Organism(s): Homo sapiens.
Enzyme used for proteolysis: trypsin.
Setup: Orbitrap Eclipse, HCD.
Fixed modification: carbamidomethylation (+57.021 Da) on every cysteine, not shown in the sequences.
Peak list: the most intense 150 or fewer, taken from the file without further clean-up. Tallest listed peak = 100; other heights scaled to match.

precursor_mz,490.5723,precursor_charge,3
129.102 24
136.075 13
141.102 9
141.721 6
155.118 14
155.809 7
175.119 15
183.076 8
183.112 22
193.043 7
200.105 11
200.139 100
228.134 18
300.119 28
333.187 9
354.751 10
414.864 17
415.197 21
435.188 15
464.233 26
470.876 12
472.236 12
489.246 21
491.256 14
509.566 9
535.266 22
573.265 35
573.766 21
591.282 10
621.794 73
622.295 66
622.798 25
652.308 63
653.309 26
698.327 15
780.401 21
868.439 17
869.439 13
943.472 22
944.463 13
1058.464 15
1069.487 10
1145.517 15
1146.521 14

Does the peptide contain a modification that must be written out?
The answer is no.

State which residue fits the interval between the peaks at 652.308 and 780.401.
Peak-to-peak difference 128.093; matches lysine (K), residue mass 128.095.

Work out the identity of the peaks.
  175.119 y1
  652.308 y5
  780.401 y6
  943.472 y7
  472.236 y7++
  1145.517 y9
  573.265 y9++
  621.794 y10++
  414.864 y10+++
  228.134 b2
  200.139 a2
  200.105 int AQ
  300.119 int PSD
  591.282 int PSDYK
  136.075 immonium Y
  415.197 y10+++ isotope
  573.766 y9++ isotope
  622.295 y10++ isotope
  622.798 y10++ 2nd isotope
  653.309 y5 isotope
  1146.521 y9 isotope

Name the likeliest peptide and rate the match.
NLPSDYKYAQDR
Confidence: confident
Other possibilities: nothing close